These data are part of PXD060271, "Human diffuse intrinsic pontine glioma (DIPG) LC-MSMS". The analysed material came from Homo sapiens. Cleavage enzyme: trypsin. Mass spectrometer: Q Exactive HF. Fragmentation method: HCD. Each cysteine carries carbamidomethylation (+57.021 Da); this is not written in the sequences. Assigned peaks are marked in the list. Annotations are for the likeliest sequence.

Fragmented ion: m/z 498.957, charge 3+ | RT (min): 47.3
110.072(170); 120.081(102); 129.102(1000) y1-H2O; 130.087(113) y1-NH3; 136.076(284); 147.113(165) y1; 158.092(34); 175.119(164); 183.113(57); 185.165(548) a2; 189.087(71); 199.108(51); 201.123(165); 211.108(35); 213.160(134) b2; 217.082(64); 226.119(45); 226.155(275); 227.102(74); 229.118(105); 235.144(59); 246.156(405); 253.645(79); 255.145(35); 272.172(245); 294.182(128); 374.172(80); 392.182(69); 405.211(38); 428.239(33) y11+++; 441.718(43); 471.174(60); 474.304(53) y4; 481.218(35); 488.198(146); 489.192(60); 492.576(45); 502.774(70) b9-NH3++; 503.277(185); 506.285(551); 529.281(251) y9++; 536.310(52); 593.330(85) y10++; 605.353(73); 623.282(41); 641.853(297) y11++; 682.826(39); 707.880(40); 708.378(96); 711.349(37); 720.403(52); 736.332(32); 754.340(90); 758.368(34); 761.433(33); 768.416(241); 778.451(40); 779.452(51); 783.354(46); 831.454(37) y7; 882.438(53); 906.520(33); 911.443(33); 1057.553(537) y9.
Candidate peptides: {"IVPKPEEEVAQKK": 0.99}
Formula: C67H115N17O21 | Theoretical neutral mass: 1493.8453 Da | Explained intensity: 40% | Bond coverage: 6 of 12 | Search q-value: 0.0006 | Protein match: Large ribosomal subunit protein uL22 (RPL17, P18621) | Protein positions: 156-168 | Organism: Homo sapiens | Precursor neutral mass: 1493.849 Da | Order not fixed by the main ion series: I1-V2, P5-E6, E7-V9, A10-K12